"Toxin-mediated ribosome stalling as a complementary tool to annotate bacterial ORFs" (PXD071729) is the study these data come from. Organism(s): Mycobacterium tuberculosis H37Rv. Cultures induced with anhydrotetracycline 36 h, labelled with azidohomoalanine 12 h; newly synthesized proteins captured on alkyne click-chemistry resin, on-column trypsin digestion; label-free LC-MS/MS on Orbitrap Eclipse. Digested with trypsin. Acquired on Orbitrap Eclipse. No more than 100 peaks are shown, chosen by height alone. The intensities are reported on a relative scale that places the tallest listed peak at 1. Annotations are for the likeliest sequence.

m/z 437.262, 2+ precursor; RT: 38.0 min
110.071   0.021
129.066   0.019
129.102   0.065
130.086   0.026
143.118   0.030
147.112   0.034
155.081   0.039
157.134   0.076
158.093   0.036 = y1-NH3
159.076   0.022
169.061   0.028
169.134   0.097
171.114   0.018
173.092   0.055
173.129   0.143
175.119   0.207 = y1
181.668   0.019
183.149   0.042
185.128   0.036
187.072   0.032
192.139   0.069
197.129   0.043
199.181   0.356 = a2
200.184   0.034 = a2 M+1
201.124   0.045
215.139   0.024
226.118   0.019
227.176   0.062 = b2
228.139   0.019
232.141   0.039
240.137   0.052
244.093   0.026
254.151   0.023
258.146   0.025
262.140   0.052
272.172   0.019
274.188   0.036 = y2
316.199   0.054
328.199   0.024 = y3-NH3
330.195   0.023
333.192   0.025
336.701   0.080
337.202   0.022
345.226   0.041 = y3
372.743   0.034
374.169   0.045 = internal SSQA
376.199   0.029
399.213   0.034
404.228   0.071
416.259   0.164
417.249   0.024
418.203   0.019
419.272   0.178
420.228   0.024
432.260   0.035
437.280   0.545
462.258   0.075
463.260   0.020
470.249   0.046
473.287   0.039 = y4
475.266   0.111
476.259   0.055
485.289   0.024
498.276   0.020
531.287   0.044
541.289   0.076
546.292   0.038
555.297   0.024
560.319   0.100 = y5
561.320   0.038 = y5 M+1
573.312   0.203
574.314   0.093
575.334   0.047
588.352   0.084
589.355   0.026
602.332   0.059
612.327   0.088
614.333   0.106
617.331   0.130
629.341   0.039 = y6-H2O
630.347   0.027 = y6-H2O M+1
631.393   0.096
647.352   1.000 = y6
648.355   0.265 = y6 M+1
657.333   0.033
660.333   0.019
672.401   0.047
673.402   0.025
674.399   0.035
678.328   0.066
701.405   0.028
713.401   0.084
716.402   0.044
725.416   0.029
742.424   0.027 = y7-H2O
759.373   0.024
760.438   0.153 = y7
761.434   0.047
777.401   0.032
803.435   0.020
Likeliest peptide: LLSSQAVR
ID confidence: 99%
Cleavages seen: 7 of 7
Residues the ladder does not order: none
Probably co-isolated: ASVAEIER, charge 2, m/z 437.74; its peaks: b2 159.076, b3 258.146, y3 417.249, y4 546.292, y5 617.331, y6 716.402, y7 803.435